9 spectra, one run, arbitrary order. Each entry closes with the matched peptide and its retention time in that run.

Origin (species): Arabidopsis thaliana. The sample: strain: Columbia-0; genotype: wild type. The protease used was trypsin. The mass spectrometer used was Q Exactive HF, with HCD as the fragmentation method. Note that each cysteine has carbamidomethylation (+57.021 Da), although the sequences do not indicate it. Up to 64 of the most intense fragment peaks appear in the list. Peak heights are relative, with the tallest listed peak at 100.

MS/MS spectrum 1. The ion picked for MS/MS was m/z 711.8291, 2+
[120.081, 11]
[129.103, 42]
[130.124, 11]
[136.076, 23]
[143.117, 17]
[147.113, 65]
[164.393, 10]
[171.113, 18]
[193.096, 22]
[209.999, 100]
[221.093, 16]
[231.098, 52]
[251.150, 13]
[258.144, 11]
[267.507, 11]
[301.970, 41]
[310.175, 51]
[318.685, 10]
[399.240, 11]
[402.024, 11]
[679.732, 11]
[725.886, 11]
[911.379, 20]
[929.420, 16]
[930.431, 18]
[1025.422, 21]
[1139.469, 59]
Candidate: LGINNDNNEEYK
Chance of being right: 0.99
Alternatives: none
Assignments: 147.113 y1; 310.175 y2; 911.379 y7; 1025.422 y8; 1139.469 y9; 171.113 b2; 129.103 y1-H2O; 143.117 a2; 136.076 imm(Y)
Eluted at 43.4 min

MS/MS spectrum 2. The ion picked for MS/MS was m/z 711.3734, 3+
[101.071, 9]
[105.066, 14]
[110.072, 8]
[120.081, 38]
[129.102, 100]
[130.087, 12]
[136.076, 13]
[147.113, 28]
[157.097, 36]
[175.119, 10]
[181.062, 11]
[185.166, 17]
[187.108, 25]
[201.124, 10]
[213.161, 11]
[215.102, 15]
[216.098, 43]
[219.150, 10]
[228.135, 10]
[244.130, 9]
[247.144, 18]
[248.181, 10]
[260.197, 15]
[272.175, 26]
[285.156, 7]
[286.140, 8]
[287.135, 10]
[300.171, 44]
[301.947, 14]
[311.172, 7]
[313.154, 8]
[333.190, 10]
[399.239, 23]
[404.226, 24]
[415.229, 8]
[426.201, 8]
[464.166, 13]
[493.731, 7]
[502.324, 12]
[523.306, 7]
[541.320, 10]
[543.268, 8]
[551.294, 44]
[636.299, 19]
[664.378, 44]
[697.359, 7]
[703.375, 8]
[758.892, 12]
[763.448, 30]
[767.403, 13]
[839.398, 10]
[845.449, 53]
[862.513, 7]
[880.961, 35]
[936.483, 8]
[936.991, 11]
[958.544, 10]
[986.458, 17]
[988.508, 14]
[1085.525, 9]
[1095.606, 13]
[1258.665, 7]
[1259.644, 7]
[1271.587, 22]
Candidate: GVSQAGVQFYHDLIDELIK
Chance of being right: 0.99
Alternatives: none
Assignments: 147.113 y1; 260.197 y2; 502.324 y4; 958.544 y8; 1095.606 y9; 1258.665 y10; 703.375 y11++; 767.403 y12++; 845.449 y14++; 880.961 y15++; 988.508 y17++; 157.097 b2; 244.130 b3; 130.087 y1-NH3; 300.171 y5-H2O++; 758.892 y12-NH3++; 936.483 y16-NH3++; 426.201 b5-NH3; 1271.587 b12-H2O; 636.299 b12-H2O++; 129.102 a2; 187.108 internal-VS; 216.098 internal-SQ; 228.135 internal-VQ; 285.156 internal-GVQ; 287.135 internal-SQA; 101.071 imm(Q); 110.072 imm(H); 120.081 imm(F); 136.076 imm(Y); 936.991 y16-NH3++ 13C
Eluted at 119.9 min

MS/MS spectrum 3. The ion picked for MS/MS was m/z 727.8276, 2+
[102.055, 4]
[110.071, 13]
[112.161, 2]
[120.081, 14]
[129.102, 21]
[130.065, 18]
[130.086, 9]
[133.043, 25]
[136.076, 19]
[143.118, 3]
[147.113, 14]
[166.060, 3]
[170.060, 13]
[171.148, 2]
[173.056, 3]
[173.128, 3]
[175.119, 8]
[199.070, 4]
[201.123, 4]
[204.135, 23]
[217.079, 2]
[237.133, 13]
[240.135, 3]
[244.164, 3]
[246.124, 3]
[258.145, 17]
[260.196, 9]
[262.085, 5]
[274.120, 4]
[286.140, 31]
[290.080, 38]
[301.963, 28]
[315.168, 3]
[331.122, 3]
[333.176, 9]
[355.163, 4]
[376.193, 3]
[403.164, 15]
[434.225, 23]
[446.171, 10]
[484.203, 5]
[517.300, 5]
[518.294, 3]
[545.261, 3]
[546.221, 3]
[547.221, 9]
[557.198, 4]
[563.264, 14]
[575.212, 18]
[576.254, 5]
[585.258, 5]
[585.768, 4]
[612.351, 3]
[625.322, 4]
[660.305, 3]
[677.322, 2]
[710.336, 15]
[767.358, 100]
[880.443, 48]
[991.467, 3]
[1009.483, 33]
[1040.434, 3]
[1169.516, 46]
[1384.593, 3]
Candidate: DGICEIGFETEGK
Chance of being right: 0.99
Alternatives: none
Assignments: 147.113 y1; 204.135 y2; 333.176 y3; 434.225 y4; 563.264 y5; 710.336 y6; 767.358 y7; 880.443 y8; 1009.483 y9; 1169.516 y10; 585.258 y10++; 173.056 b2; 286.140 b3; 446.171 b4; 575.212 b5; 129.102 y1-H2O; 130.086 y1-NH3; 315.168 y3-H2O; 545.261 y5-H2O; 991.467 y9-H2O; 576.254 y10-H2O++; 557.198 b5-H2O; 258.145 a3; 547.221 a5; 262.085 internal-CE-CO; 274.120 internal-IC; 290.080 internal-CE; 403.164 internal-ICE; 102.055 imm(E); 120.081 imm(F); 133.043 imm(C(cam))
Eluted at 71.2 min

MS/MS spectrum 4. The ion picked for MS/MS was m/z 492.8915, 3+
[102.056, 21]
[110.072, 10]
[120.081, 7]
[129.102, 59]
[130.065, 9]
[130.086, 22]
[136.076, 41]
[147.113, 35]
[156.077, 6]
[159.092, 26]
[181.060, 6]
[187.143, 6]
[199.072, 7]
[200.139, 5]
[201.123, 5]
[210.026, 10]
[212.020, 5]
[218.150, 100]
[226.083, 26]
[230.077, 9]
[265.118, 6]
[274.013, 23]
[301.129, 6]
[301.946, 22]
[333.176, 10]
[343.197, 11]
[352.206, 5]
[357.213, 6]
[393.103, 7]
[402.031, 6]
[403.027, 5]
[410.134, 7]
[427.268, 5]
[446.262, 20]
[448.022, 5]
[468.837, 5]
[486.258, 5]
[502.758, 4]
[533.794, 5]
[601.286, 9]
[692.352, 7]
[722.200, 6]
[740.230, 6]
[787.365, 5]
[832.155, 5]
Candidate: ENDNWDEKLDAK
Chance of being right: 0.99
Alternatives: none
Assignments: 147.113 y1; 218.150 y2; 333.176 y3; 446.262 y4; 352.206 y6++; 502.758 y8++; 129.102 y1-H2O; 130.086 y1-NH3; 200.139 y2-H2O; 201.123 y2-NH3; 343.197 y6-H2O++; 226.083 b2-H2O; 102.056 a1; 230.077 internal-ND; 301.129 internal-NW; 357.213 internal-KLD; 486.258 internal-DEKL; 159.092 imm(W)
Eluted at 48.6 min

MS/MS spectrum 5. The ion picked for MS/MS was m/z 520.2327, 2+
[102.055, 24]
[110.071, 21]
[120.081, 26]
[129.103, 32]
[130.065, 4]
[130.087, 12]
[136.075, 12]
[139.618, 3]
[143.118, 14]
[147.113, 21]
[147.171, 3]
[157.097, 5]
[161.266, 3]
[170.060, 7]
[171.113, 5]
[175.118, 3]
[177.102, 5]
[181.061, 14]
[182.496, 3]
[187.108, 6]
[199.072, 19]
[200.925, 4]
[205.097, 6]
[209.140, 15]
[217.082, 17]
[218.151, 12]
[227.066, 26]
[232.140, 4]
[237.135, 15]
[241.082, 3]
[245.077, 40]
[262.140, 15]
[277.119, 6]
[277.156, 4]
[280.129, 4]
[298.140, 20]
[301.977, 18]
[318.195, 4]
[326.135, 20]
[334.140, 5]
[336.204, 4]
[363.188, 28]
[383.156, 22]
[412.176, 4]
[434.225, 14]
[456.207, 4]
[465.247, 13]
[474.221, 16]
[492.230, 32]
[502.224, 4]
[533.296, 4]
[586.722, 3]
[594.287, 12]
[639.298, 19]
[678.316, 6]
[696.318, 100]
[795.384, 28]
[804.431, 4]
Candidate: EDVGFETDK
Chance of being right: 0.99
Alternatives: none
Assignments: 147.113 y1; 262.140 y2; 363.188 y3; 492.230 y4; 639.298 y5; 696.318 y6; 795.384 y7; 245.077 b2; 129.103 y1-H2O; 130.087 y1-NH3; 474.221 y4-H2O; 678.316 y6-H2O; 227.066 b2-H2O; 326.135 b3-H2O; 383.156 b4-H2O; 102.055 a1; 217.082 a2; 157.097 internal-VG; 177.102 internal-GF-CO; 205.097 internal-GF; 277.119 internal-FE; 334.140 internal-GFE; 120.081 imm(F)
Eluted at 41.8 min

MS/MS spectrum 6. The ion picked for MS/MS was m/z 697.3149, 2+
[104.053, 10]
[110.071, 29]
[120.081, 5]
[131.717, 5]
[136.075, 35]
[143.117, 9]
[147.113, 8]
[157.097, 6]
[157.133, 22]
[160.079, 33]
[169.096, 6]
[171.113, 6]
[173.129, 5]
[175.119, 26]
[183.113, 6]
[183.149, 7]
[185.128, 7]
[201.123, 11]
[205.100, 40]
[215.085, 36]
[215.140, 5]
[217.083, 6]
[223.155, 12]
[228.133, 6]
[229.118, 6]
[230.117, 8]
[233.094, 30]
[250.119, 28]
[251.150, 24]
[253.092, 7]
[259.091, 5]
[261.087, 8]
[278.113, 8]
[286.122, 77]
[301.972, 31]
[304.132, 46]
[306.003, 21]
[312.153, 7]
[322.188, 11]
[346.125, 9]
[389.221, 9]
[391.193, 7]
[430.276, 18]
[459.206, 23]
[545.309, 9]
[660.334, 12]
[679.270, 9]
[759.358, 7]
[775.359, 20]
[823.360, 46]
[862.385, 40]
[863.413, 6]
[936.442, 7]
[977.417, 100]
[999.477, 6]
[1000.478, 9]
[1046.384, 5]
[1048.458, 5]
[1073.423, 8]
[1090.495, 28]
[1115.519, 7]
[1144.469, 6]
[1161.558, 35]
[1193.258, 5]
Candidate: MTAIDSDDDGVVR
Chance of being right: 0.99
Alternatives: none
Assignments: 175.119 y1; 430.276 y4; 545.309 y5; 660.334 y6; 775.359 y7; 862.385 y8; 977.417 y9; 1090.495 y10; 1161.558 y11; 233.094 b2; 304.132 b3; 215.085 b2-H2O; 286.122 b3-H2O; 205.100 a2; 157.097 internal-GV; 157.133 internal-AI-CO; 185.128 internal-AI; 201.123 internal-ID-CO; 229.118 internal-ID; 104.053 imm(M)
Eluted at 52.0 min

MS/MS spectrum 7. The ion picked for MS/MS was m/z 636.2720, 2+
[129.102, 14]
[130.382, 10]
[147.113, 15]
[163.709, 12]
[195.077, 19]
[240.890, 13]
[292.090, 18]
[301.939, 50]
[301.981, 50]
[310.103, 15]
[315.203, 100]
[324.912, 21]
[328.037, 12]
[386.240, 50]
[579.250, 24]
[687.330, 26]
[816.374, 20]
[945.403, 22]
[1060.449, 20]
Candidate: NPDEEDGEAPAK
Chance of being right: 0.99
Alternatives: none
Assignments: 147.113 y1; 315.203 y3; 386.240 y4; 687.330 y7; 816.374 y8; 945.403 y9; 1060.449 y10; 579.250 y11++; 129.102 y1-H2O; 195.077 b2-NH3; 310.103 b3-NH3
Eluted at 21.3 min

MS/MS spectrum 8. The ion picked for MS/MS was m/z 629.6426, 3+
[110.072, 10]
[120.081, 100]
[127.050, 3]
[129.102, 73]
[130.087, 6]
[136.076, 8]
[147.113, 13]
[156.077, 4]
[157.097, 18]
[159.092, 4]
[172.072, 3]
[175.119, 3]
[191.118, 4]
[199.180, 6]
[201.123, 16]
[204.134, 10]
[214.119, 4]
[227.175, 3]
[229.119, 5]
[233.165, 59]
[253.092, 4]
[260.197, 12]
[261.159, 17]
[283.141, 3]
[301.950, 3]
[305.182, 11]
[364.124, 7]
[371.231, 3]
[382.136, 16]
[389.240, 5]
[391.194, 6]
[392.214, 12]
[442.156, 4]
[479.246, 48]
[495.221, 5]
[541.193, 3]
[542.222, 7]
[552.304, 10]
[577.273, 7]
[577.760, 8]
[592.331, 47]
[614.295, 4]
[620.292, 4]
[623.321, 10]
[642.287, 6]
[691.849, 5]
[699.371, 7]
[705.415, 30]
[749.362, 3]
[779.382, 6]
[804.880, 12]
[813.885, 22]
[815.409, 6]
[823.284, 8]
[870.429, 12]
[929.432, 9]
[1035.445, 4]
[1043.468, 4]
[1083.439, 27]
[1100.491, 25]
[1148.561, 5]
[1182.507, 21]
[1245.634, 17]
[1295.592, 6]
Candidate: FLEDHPGGDDVLLSSTGK
Chance of being right: 0.99
Alternatives: none
Assignments: 147.113 y1; 204.134 y2; 305.182 y3; 392.214 y4; 479.246 y5; 592.331 y6; 705.415 y7; 1245.634 y13; 623.321 y13++; 691.849 y14++; 749.362 y15++; 813.885 y16++; 870.429 y17++; 261.159 b2; 642.287 b5; 1083.439 b10; 542.222 b10++; 1182.507 b11; 1295.592 b12; 129.102 y1-H2O; 130.087 y1-NH3; 804.880 y16-H2O++; 233.165 a2; 614.295 a5; 199.180 internal-LL-CO; 201.123 internal-LS; 227.175 internal-LL; 253.092 internal-DH; 364.124 internal-EDH-H2O; 382.136 internal-EDH; 442.156 internal-PGGDD; 495.221 internal-LEDH; 110.072 imm(H); 120.081 imm(F)
Looks chimeric with: GVGNDDFYELK (2+, m/z 628.79): 157.097 b2; 214.119 b3; 260.197 y2; 389.240 y3; 552.304 y4; 699.371 y5; 1043.468 y8; 1100.491 y9
Eluted at 68.7 min

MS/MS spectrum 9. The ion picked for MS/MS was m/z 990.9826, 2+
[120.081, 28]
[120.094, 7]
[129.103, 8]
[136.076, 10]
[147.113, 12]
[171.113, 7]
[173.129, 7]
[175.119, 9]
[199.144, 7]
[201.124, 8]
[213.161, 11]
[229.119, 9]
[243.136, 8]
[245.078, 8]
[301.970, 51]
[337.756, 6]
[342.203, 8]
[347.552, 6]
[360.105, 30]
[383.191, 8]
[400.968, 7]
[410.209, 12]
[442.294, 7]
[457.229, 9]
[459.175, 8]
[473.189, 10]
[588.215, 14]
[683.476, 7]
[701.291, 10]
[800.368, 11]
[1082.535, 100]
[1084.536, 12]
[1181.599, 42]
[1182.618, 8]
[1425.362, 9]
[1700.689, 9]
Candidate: DEDIDLVVPPVFSFCTK
Chance of being right: 0.99
Alternatives: none
Assignments: 147.113 y1; 1082.535 y9; 1181.599 y10; 245.078 b2; 360.105 b3; 473.189 b4; 588.215 b5; 701.291 b6; 800.368 b7; 129.103 y1-H2O; 199.144 internal-VV; 201.124 internal-DI-CO; 213.161 internal-LV; 229.119 internal-DI; 342.203 internal-IDL; 457.229 internal-DIDL; 120.081 imm(F)
Eluted at 117.8 min